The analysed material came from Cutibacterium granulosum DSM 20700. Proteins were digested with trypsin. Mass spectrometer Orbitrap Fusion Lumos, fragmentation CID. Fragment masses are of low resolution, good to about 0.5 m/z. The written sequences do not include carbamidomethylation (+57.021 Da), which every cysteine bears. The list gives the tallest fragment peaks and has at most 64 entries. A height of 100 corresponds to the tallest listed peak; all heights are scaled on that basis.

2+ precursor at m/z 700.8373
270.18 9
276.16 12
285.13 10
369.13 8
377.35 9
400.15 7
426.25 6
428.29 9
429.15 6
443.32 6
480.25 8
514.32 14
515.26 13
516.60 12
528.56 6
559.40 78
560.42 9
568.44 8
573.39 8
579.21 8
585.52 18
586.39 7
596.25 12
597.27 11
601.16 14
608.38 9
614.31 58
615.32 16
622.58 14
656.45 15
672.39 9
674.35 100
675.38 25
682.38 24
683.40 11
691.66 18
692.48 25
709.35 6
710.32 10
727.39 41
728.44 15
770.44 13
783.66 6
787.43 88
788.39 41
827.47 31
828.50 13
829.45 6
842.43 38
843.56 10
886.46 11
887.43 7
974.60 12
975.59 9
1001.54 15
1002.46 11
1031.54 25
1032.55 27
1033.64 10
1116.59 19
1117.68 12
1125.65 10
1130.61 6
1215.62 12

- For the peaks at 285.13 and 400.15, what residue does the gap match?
  A difference of 115.02 is observed; it matches aspartate (D), residue mass 115.03.

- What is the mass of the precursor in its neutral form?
  Neutral mass: 1399.660 Da; formula: (m/z − 1.00728) × 2.

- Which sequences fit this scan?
  GQVDDVIDPADTR, 99%

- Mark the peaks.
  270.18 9 n/a
276.16 12 y2
285.13 10 b3
369.13 8 n/a
377.35 9 n/a
400.15 7 b4
426.25 6 n/a
428.29 9 n/a
429.15 6 n/a
443.32 6 n/a
480.25 8 n/a
514.32 14 n/a
515.26 13 b5
516.60 12 n/a
528.56 6 n/a
559.40 78 y5
560.42 9 y5 M+1
568.44 8 n/a
573.39 8 n/a
579.21 8 n/a
585.52 18 n/a
586.39 7 n/a
596.25 12 b6-H2O
597.27 11 n/a
601.16 14 n/a
608.38 9 y11++
614.31 58 b6
615.32 16 b6 M+1
622.58 14 n/a
656.45 15 n/a
672.39 9 y12++
674.35 100 y6
675.38 25 y6 M+1
682.38 24 n/a
683.40 11 n/a
691.66 18 n/a
692.48 25 n/a
709.35 6 b7-H2O
710.32 10 b7-NH3
727.39 41 b7
728.44 15 b7 M+1
770.44 13 y7-NH3
783.66 6 n/a
787.43 88 y7
788.39 41 y7 M+1
827.47 31 n/a
828.50 13 n/a
829.45 6 n/a
842.43 38 b8
843.56 10 b8 M+1
886.46 11 y8
887.43 7 y8 M+1
974.60 12 n/a
975.59 9 n/a
1001.54 15 y9
1002.46 11 y9 M+1
1031.54 25 n/a
1032.55 27 n/a
1033.64 10 n/a
1116.59 19 y10
1117.68 12 y10 M+1
1125.65 10 b11
1130.61 6 n/a
1215.62 12 y11

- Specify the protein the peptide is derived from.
  Methylmalonyl-CoA carboxyltransferase (H641_04588, U1EZ43), residues 485 to 497.

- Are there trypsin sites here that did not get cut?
  No site was missed.